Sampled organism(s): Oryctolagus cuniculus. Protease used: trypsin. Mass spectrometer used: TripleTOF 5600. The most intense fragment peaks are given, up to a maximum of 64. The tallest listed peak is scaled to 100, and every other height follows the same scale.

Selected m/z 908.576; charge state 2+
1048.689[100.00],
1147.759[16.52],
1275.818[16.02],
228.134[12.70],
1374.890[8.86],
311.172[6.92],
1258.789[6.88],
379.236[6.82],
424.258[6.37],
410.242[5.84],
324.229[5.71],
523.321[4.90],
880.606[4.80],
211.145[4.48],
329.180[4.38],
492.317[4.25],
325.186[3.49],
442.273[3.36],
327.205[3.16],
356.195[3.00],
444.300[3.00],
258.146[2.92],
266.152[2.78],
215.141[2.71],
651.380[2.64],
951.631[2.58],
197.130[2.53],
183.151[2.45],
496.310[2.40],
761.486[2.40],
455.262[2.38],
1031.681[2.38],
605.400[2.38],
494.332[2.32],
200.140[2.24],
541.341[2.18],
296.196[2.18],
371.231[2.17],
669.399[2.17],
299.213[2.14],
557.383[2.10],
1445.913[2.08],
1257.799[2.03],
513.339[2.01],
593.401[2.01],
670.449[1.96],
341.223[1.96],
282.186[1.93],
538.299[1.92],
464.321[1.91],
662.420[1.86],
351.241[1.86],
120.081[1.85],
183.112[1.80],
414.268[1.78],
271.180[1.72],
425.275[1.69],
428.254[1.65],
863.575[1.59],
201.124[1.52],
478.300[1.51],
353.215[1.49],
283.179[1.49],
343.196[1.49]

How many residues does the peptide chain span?
It contains 18 residues.

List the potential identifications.
1. LTVGAVQVPAPLLLGVLR (prob. 99%)

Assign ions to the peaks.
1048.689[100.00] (y10),
1147.759[16.52] (y11),
1275.818[16.02] (y12),
228.134[12.70] (internal VQ),
1374.890[8.86] (y13),
311.172[6.92] (unknown),
1258.789[6.88] (y12-17),
379.236[6.82] (internal PAPL),
424.258[6.37] (b5-18),
410.242[5.84] (unknown),
324.229[5.71] (internal PLL),
523.321[4.90] (b6-18),
880.606[4.80] (y8),
211.145[4.48] (internal PL),
329.180[4.38] (unknown),
492.317[4.25] (internal PAPLL),
325.186[3.49] (internal QVP),
442.273[3.36] (b5),
327.205[3.16] (internal VQV),
356.195[3.00] (internal GAVQ),
444.300[3.00] (y4),
258.146[2.92] (internal TVG),
266.152[2.78] (internal PAP),
215.141[2.71] (b2),
651.380[2.64] (b7-18),
951.631[2.58] (y9),
197.130[2.53] (b2-18),
183.151[2.45] (internal PL-28),
496.310[2.40] (unknown),
761.486[2.40] (unknown),
455.262[2.38] (unknown),
1031.681[2.38] (y10-17),
605.400[2.38] (unknown),
494.332[2.32] (unknown),
200.140[2.24] (internal VQ-28),
541.341[2.18] (b6),
296.196[2.18] (b3-18),
371.231[2.17] (b4),
669.399[2.17] (b7),
299.213[2.14] (unknown),
557.383[2.10] (y5),
1445.913[2.08] (y14),
1257.799[2.03] (unknown),
513.339[2.01] (a6),
593.401[2.01] (internal PLLLGV),
670.449[1.96] (y6),
341.223[1.96] (unknown),
282.186[1.93] (unknown),
538.299[1.92] (unknown),
464.321[1.91] (unknown),
662.420[1.86] (unknown),
351.241[1.86] (unknown),
120.081[1.85] (unknown),
183.112[1.80] (internal TV-18),
414.268[1.78] (unknown),
271.180[1.72] (y2-17),
425.275[1.69] (unknown),
428.254[1.65] (unknown),
863.575[1.59] (y8-17),
201.124[1.52] (internal TV),
478.300[1.51] (unknown),
353.215[1.49] (b4-18),
283.179[1.49] (unknown),
343.196[1.49] (unknown)

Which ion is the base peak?
That's y10 at m/z 1048.689, in other words the last 10 residues (PAPLLLGVLR), charge 1+.

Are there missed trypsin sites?
No, none.